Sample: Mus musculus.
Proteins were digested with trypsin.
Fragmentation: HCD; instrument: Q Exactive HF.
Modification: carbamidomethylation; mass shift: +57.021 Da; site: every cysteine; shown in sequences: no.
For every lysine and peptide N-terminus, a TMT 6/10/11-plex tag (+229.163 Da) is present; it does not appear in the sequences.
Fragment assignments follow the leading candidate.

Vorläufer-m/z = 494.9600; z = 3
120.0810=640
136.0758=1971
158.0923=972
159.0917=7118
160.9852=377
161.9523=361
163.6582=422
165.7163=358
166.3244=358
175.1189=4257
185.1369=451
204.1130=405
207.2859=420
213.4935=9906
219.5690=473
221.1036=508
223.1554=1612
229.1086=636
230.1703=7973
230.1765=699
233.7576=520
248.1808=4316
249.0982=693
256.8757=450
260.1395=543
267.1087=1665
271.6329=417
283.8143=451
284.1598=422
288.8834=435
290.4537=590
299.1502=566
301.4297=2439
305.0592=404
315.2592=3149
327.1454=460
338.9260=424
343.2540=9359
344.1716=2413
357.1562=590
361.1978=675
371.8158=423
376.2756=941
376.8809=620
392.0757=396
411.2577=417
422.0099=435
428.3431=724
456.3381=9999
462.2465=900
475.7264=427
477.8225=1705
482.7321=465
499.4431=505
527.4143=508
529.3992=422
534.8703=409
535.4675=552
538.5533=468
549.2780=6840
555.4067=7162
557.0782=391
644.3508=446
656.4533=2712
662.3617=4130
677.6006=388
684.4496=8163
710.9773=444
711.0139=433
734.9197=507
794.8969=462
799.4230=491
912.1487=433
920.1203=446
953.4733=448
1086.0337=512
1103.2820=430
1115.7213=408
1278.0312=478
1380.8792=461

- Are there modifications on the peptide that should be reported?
  Modifications to report: none.

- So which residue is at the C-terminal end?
  R = arginine.

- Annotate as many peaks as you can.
  y1-NH3 158.09
imm(W) 159.09
y1 175.12
tag ion 230.17
int EH-H2O 249.10
int EH 267.11
a1 315.26
b1 343.25
y2-NH3 344.17
y2 361.20
b5^2+ 411.26
a2 428.34
b2 456.34
y3 462.25
a3 527.41
y4 549.28
b3 555.41
y5-H2O 644.35
a4 656.45
y5 662.36
b4 684.45
y6 799.42

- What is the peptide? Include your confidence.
  IIVEHISTWR (confident, 99%)

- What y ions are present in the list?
  y1, y2, y3, y4, y5 and y6.

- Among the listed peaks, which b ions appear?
  b1, b2, b3, b4 and b5.

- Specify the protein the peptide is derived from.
  COMM domain-containing protein 9 (Commd9, Q8K2Q0), residues 101 to 110.